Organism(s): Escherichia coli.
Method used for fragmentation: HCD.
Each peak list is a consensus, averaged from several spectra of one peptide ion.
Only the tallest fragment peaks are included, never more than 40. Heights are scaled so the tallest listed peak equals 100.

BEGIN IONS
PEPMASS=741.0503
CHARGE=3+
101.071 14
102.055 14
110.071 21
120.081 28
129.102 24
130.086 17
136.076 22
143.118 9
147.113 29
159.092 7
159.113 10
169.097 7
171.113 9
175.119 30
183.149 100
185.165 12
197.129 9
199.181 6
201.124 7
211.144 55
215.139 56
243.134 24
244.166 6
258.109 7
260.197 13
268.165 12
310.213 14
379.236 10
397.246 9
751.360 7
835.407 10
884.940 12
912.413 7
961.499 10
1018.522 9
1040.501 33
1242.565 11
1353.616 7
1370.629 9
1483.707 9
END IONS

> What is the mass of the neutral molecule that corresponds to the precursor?
That works out to 2220.129 Da: (m/z − 1.00728) × 3.

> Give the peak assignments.
Imm-Q 101.071
Imm-E 102.055
Imm-F 120.081
y1-H2O 129.102
y1-NH3 130.086
y1 147.113
a2 215.139
b2 243.134
y2 260.197
internal PIV 310.213
internal PIVS 397.246
y14++ 835.407
y15++ 884.940
y8 1040.501
y10 1242.565
y11 1370.629
y12 1483.707

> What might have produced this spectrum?
LEPIVSVLQSDPEQFEQLK, carrying a sodium ion in place of a proton (+21.982 Da) at an undetermined site
Posterior probability: 0.99
Alternative assignments: none close